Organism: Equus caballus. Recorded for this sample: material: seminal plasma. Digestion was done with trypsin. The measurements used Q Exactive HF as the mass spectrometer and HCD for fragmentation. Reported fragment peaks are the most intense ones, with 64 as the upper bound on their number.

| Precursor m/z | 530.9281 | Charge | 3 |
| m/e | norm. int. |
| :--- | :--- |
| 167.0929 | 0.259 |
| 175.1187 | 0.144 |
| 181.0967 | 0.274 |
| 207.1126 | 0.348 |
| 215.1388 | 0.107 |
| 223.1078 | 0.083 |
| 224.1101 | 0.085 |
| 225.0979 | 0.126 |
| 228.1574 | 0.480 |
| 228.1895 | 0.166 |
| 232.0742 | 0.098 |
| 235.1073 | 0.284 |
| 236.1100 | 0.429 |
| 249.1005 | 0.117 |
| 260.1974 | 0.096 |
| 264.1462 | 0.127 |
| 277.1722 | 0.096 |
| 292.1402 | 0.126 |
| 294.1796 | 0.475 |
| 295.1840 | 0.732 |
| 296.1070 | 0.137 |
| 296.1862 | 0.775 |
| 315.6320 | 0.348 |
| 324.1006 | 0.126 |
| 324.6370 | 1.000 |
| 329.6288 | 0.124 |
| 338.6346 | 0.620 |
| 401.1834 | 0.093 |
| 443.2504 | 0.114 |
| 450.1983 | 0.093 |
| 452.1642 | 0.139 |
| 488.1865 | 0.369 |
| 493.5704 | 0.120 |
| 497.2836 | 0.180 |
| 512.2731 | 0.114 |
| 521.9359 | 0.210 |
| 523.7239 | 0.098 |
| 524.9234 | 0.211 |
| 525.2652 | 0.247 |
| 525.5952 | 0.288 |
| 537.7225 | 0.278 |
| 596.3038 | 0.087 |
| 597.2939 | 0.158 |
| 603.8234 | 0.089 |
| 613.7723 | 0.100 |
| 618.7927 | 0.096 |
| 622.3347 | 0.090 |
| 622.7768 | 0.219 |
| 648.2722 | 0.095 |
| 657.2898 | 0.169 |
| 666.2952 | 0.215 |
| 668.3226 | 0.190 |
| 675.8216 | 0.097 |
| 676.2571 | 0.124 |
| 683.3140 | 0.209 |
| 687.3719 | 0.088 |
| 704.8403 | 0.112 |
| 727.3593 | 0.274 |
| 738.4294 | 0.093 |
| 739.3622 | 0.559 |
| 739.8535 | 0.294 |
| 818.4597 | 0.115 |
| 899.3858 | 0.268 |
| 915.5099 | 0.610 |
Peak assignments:
ion	m/z
y2	260.20
y8	818.46
y9	915.51
y11++	603.82
y13++	727.36
b2	225.10
b5	676.26
b5++	338.63
b8++	488.19
b9++	537.72
b11++	622.78
b12++	666.30
b5-H2O++	329.63
b11-H2O++	613.77
b12-H2O++	657.29
parent-H2O+++	524.92
int. PSDVL	512.27
Sequence: HSC(cam)PH(cam)PSDVLGSLK - favoured